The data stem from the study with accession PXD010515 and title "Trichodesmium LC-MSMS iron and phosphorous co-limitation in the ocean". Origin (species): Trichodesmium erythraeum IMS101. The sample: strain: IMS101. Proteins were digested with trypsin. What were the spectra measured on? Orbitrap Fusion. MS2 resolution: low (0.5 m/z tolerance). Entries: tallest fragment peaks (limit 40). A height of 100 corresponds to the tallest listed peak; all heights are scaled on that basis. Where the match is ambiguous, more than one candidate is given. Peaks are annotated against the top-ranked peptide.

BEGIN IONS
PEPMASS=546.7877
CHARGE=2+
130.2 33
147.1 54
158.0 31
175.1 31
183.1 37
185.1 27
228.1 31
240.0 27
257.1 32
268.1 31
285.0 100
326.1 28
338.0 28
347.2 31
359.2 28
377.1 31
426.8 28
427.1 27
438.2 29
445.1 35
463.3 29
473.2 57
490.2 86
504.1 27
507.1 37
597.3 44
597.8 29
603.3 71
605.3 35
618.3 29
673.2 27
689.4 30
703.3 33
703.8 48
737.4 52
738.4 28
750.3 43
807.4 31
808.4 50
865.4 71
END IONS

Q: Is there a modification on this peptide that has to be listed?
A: No modification to report.

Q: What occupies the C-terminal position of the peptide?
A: K = lysine.

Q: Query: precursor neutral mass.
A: 1091.561 Da, i.e. (m/z − 1.00728) × 2.

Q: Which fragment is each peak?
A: 147.1: y1 | 750.3: y6 | 865.4: y7 | 228.1: b2 | 359.2: y3-NH3 | 326.1: b3-NH3 | 490.2: y4 or b4 | 603.3: y5 or b5

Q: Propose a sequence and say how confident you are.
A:
1) LNDFINQTK (99%)

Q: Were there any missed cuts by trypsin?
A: No site was missed.